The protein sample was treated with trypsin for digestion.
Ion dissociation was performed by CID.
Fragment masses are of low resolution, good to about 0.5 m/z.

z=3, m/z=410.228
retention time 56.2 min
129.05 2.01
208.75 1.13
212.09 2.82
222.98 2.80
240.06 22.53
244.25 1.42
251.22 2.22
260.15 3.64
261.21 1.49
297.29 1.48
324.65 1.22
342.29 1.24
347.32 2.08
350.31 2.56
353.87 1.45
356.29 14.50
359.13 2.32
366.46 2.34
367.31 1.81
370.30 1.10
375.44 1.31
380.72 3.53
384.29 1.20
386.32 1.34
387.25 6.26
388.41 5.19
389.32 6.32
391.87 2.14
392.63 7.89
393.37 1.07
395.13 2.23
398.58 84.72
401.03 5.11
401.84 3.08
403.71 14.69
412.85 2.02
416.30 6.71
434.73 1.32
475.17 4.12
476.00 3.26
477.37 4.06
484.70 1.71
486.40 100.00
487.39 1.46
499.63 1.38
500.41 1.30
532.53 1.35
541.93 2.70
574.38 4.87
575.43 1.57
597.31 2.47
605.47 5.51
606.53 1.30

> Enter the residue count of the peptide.
Residue count: 11.

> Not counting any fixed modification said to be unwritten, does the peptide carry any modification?
None.

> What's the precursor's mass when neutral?
In daltons, 1227.662, from (m/z − 1.00728) × 3.

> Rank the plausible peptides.
EQFLHSAGVLK
Estimated probability: 99%
Not ruled out: none

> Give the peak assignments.
260.15 -> y2 +LK; 416.30 -> y4 +GV; 574.38 -> y6 +SA; 356.29 -> y7(2+) +H; 412.85 -> y8(2+) +L; 486.40 -> y9(2+) +F; 403.71 -> y8-H2O(2+); 240.06 -> b2-H2O; 387.25 -> b3-H2O; 575.43 -> y6+i

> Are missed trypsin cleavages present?
Zero missed sites.

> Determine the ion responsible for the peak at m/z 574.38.
Identity of m/z 574.38: y6 - the last 6 residues (SAGVLK), charge 1+.

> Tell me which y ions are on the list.
y2, y4, y6, y7, y8 and y9.

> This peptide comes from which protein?
L-lactate dehydrogenase (ldh, P13714), residues 297 to 307.